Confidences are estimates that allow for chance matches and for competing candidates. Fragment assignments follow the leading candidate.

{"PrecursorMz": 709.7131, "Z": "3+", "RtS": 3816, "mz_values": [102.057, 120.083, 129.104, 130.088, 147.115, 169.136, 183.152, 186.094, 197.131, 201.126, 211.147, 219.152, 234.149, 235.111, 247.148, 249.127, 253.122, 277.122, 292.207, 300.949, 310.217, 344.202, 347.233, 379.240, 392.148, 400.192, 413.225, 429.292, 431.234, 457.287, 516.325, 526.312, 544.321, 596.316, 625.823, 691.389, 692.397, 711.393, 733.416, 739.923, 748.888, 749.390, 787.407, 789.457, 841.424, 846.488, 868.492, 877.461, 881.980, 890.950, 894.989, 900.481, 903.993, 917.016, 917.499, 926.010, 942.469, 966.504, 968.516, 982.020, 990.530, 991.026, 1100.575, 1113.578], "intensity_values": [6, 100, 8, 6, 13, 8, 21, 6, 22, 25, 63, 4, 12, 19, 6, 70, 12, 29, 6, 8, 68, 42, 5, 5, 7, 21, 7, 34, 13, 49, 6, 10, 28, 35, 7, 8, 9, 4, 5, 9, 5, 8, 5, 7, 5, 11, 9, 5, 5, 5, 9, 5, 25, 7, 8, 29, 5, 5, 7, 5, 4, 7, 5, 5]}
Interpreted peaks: none
Sequence: no confident match
Observed mass: 2126.117 Da

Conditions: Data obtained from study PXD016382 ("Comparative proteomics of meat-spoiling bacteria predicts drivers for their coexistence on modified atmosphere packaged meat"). Protein digestion was performed with trypsin. Recorded with HCD fragmentation (instrument: Q Exactive HF-X).